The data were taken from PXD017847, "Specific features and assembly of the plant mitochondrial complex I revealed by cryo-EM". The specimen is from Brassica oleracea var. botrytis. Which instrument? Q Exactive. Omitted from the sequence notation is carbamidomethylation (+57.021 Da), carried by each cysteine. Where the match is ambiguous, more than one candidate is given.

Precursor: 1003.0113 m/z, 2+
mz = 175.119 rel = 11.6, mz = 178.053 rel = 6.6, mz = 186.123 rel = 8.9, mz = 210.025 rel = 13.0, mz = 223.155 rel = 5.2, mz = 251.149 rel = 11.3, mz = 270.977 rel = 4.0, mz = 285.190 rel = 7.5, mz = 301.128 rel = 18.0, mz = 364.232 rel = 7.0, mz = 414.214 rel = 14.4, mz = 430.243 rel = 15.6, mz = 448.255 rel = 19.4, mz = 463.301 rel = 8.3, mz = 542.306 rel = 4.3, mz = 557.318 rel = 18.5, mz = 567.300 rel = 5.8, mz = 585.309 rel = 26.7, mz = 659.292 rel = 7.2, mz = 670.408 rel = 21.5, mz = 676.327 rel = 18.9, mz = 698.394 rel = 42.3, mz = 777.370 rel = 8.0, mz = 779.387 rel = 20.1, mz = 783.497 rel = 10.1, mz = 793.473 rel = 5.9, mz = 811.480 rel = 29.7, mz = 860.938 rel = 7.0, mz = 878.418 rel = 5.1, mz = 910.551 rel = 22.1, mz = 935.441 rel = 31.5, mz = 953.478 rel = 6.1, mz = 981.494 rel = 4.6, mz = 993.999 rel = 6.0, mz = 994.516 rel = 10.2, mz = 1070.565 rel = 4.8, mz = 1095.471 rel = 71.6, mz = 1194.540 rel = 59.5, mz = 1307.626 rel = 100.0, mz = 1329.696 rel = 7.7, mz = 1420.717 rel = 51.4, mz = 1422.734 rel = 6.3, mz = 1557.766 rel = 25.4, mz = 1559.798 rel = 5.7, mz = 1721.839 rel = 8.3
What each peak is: 175.12 = y1+ +R; 676.33 = y5+; 777.37 = y6+ +T; 878.42 = y7+ +T; 935.44 = y8+ +G; 1095.47 = y9+ +C; 1194.54 = y10+ +V; 1307.63 = y11+ +L; 1420.72 = y12+ +L; 1557.77 = y13+ +H; 779.39 = y13++; 953.48 = y16++ +GKY; 285.19 = b3+ +VGK; 448.26 = b4+ +Y; 585.31 = b5+ +H; 698.39 = b6+ +L; 811.48 = b7+ +L; 910.55 = b8+ +V; 1070.57 = b9+ +C; 1329.70 = b12+ +GTT; 659.29 = y5-NH3+; 430.24 = b4-H2O+; 567.30 = b5-H2O+; 793.47 = b7-H2O+; 557.32 = a5+; 670.41 = a6+; 783.50 = a7+; 994.00 = parent-H2O++; 186.12 = int. GK; 223.16 = int. HL-CO; 251.15 = int. HL; 301.13 = int. YH; 364.23 = int. HLL; 414.21 = int. YHL; 463.30 = int. HLLV; 542.31 = int. KYHL; 994.52 = parent-H2O++ iso1
Top hit: VGKYHLLVCGTTPCMIR, high
Mods: only the fixed ones; Theoretical neutral mass: 2004.0107 Da; Matched intensity: 93%; Residues the ladder does not order: G2-K3, P13-I16